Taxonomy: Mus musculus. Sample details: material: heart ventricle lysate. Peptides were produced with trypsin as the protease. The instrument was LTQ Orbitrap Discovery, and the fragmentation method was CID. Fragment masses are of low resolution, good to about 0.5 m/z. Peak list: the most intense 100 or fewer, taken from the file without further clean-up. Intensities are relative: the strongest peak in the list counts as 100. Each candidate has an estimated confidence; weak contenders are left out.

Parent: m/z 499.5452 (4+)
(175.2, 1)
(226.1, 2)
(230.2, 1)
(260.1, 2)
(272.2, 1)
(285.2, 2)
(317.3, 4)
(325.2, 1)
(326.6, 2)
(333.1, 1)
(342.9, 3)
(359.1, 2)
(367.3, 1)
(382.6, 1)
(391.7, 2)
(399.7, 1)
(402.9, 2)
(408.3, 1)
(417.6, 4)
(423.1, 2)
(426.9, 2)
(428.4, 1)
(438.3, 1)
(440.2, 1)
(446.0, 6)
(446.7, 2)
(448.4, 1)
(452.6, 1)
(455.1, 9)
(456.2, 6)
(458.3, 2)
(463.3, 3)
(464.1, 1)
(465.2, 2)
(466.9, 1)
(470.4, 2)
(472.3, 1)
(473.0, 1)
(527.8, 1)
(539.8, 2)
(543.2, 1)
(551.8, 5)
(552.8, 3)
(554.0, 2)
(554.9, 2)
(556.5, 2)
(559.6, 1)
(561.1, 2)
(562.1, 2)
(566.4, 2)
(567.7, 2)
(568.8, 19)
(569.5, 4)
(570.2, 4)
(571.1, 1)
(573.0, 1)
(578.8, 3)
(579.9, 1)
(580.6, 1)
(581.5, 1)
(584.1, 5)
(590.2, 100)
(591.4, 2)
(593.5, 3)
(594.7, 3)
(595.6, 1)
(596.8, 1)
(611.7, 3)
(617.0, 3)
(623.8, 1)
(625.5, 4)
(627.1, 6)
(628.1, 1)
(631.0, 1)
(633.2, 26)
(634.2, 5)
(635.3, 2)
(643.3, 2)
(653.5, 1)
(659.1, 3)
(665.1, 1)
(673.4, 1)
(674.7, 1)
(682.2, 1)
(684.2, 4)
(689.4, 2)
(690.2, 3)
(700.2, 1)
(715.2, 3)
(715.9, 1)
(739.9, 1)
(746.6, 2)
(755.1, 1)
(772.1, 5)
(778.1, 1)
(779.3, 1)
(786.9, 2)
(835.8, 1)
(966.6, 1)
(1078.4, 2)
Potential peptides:
1. VKPQLLKTH(cam)FLPLM(ox)EK (70%)
Precursor neutral mass: 1994.152 Da
Explained peaks:
y5++ 317.3
y3 423.1
b8++ or b11+++ 455.1
y14+++ 590.2
b10++ 625.5
y5 633.2
y5 13C 634.2
y10++ 659.1
y6 746.6
y12++ 772.1